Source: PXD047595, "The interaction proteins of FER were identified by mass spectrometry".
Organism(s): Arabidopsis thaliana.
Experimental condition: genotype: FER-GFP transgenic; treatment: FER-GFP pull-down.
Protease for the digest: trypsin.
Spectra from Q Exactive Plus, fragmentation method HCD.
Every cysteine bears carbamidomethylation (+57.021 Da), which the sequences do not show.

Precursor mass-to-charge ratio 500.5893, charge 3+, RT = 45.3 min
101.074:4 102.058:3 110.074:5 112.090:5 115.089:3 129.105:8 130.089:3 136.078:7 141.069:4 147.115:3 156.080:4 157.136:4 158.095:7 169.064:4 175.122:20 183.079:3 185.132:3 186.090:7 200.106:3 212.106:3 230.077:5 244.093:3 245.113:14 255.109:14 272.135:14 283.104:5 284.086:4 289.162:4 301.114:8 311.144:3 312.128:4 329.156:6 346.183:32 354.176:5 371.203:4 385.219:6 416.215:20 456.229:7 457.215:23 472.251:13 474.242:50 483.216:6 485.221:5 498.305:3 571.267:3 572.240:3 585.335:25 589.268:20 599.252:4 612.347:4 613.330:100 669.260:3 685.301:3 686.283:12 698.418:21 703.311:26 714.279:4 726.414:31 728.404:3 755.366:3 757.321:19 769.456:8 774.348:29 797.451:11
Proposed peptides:
1) DRVEIIANDQGNR	near certain
Molecular formula: C60H102N22O23
Theoretical neutral mass: 1498.7488 Da
Precursor mass error: -1.8 ppm
Cleavages seen: 9 of 12
Cleavage: one end was not made by the enzyme
Stretches of unproven order: D1-R2, E4-I5, N12-R13
Fragment matches:
289.162: y2
346.183: y3
474.242: y4
589.268: y5
703.311: y6
774.348: y7
272.135: b2
371.203: b3
613.330: b5
726.414: b6
797.451: b7
329.156: y3-17
456.229: y4-18
457.215: y4-17
572.240: y5-17
685.301: y6-18
686.283: y6-17
757.321: y7-17
255.109: b2-17
354.176: b3-17
483.216: b4-17
585.335: a5
698.418: a6
769.456: a7
230.077: internal-ND
244.093: internal-DQ
301.114: internal-AND
385.219: internal-RVE
498.305: internal-RVEI